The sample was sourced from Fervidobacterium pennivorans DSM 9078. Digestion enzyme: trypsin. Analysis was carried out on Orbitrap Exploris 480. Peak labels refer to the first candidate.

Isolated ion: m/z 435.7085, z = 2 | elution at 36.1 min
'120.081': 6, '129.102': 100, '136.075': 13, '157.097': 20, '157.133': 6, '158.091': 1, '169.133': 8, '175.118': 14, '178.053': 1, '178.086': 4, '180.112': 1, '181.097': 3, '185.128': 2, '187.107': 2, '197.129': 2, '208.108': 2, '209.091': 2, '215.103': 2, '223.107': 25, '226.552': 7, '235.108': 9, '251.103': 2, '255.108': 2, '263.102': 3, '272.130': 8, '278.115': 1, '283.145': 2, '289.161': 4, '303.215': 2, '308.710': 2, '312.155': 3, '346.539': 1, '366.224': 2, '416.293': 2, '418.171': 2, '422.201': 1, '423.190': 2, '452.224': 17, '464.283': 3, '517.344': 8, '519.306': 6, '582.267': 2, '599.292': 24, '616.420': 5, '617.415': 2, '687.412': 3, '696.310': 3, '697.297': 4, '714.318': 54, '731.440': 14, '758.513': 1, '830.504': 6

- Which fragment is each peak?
    175.12 y(1)+
  289.16 y(2)+
  452.22 y(3)+
  599.29 y(4)+
  714.32 y(5)+
  157.10 b(2)+
  158.09 y(1)-NH3+
  697.30 y(5)-NH3+
  129.10 a(2)+
  187.11 int VD-CO
  215.10 int VD
  235.11 int DF-CO
  263.10 int DF
  278.12 int YN
  120.08 imm. F
  136.08 imm. Y

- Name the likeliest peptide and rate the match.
  GVDFYNR (prob. 99%)

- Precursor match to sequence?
  The deviation from the calculated m/z of 435.7089 is -0.8 ppm.

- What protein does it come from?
  Beta-glucosidase (Ferpe_0040, H9U9K9), residues 97 to 103.

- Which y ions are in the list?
  y1, y2, y3, y4 and y5.